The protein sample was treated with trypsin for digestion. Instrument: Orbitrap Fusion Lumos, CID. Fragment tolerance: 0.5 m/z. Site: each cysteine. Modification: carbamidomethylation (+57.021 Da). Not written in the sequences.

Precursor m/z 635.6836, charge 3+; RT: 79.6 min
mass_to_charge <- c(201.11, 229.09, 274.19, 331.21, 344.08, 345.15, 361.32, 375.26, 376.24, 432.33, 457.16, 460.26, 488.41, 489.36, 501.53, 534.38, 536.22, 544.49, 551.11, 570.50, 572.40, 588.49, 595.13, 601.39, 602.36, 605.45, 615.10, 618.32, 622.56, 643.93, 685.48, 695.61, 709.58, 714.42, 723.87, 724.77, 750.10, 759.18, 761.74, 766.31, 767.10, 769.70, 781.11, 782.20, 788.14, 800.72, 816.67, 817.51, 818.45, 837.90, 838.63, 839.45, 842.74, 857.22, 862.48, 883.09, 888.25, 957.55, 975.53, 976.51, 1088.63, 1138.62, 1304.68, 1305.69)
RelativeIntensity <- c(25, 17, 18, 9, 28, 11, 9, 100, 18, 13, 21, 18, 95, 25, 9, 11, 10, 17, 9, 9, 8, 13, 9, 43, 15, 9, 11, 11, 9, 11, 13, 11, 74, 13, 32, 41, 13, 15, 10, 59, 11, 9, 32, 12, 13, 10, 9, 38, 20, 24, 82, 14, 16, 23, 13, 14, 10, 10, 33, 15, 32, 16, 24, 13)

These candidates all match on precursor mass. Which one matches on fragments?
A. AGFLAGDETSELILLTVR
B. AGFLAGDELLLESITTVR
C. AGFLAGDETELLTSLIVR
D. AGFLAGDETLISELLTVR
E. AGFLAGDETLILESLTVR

D, which is AGFLAGDETLISELLTVR. b and y ions with a match: 12 for A, 7 for B, 8 for C, 14 for D and 12 for E.

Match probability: 0.99
Marked peaks:
- 274.19: y2
- 375.26: y3
- 376.24: y3 iso1
- 460.26: b5
- 488.41: y4 or b10²⁺
- 588.49: b12²⁺
- 601.39: y5
- 602.36: y5 iso1
- 643.93: b13-H2O²⁺
- 709.58: b14²⁺
- 714.42: y13-H2O²⁺
- 723.87: y13²⁺
- 750.10: y14-H2O²⁺
- 759.18: y14²⁺
- 766.31: b15²⁺
- 816.67: b16²⁺
- 817.51: y7
- 818.45: y7 iso1
- 857.22: b17-H2O²⁺
- 862.48: b9
- 975.53: b10
- 976.51: b10 iso1
- 1088.63: b11
- 1304.68: b13
- 1305.69: b13 iso1